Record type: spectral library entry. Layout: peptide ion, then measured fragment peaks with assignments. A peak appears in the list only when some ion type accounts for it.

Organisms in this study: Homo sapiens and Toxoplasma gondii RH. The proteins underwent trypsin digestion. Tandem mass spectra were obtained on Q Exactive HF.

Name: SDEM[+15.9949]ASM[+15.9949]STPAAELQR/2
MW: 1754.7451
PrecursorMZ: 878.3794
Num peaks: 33
175.119 2 y1
203.067 1 b2
259.073 1 int. EM[+15.9949]-H2O
277.085 3 int. EM[+15.9949]
303.177 1 y2
332.109 5 b3
392.112 1 int. DEM[+15.9949]
416.262 6 y3
461.133 2 b4-H2O
479.144 5 b4
486.183 4 b5-CH4SO
522.187 2 a5
532.172 2 b5-H2O
545.306 6 y4
550.182 3 b5
573.215 3 b6-CH4SO
616.343 7 y5
619.204 2 b6-H2O
637.213 2 b6
687.380 4 y6
720.247 2 b7-CH4SO
766.418 5 y7-H2O
784.431 100 y7
846.388 3 p-CH4SO++
885.483 22 y8
972.513 58 y9
1055.551 26 y10-CH4SO
1119.544 22 y10
1142.583 60 y11-CH4SO
1188.565 8 y11-H2O
1206.580 42 y11
1213.617 39 y12-CH4SO
1277.619 18 y12
ID confidence: 0.99

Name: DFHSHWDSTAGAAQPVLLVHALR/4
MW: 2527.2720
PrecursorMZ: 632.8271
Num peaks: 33
120.081 2 immonium F
175.120 2 y1
288.203 4 y2
359.241 3 y3
400.160 2 b3
463.183 9 b7++
496.302 11 y4
497.696 4 b8-H2O++
506.700 2 b8++
509.334 9 y9++
526.207 4 int. SHWD
548.219 9 b9-H2O++
557.220 4 b9++
583.739 4 b10-H2O++
592.745 4 b10++
595.370 16 y5
596.258 3 a5
606.242 4 b5-H2O
612.248 6 b11-H2O++
621.253 29 b11++
624.250 5 b5
656.770 22 b12++
692.292 6 b13++
708.459 24 y6
756.319 4 b14++
810.340 2 b6
821.538 48 y7
920.612 11 y8
925.362 9 b7
994.371 3 b8-H2O
1012.408 3 b8
1017.660 100 y9
1095.420 3 b9-H2O
ID confidence: 0.99

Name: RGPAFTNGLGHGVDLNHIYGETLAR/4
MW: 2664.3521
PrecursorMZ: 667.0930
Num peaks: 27
110.072 4 immonium H
529.291 3 b5
554.786 3 b11++
581.961 7 b17+++
583.298 8 b12++
630.334 3 b6
632.832 6 b13++
646.353 20 y6
662.843 3 p-NH3++++
681.338 3 b14-H2O++
690.346 28 b14++
701.359 3 y12++
726.377 2 b7-H2O
744.376 6 b7
746.887 13 b15++
770.885 5 y14-NH3++
779.405 10 y14++
795.399 15 b16-NH3++
801.403 18 b8
803.909 85 b16++
809.417 100 y7
839.414 4 y15-NH3++
872.433 9 b17++
876.448 9 y16++
914.483 14 b9
922.501 23 y8
971.510 24 b10
ID confidence: 0.90

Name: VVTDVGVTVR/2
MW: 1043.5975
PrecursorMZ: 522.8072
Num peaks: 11
171.150 6 a2
175.119 10 y1
199.145 3 b2
201.124 2 int. VT
358.206 4 y3-NH3
375.236 2 y3
464.269 2 y9-H2O++
531.328 23 y5
630.396 42 y6
745.423 25 y7
846.470 100 y8
ID confidence: 0.99

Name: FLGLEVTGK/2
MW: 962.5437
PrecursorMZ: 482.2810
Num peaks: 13
120.081 26 immonium F
129.103 7 y1-H2O
147.113 4 y1
204.135 4 y2
233.165 23 a2
261.159 4 b2
300.156 11 int. GLE
305.183 19 y3
399.227 5 int. GLEV
404.251 13 y4
533.296 14 y5
703.400 100 y7
816.482 21 y8
ID confidence: 0.99

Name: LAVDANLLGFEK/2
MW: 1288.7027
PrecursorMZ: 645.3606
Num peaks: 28
120.081 3 immonium F
129.103 2 y1-H2O
147.113 2 y1
157.134 8 a2
185.129 11 b2
228.135 1 int. NL
258.146 3 y2-H2O
276.156 3 y2
286.141 2 int. AVD
299.171 2 int. ANL
301.115 5 int. DAN
400.183 3 int. VDAN
414.199 8 int. DANL
423.225 6 y3
447.225 1 int. LGFE
452.248 1 b5-H2O
480.246 35 y4
567.280 2 b6-NH3
575.319 2 y5-H2O
584.305 6 b6
593.331 31 y5
706.415 18 y6
803.427 3 y7-NH3
820.459 25 y7
891.495 44 y8
1006.523 100 y9
1105.591 58 y10
1176.624 28 y11
ID confidence: 0.99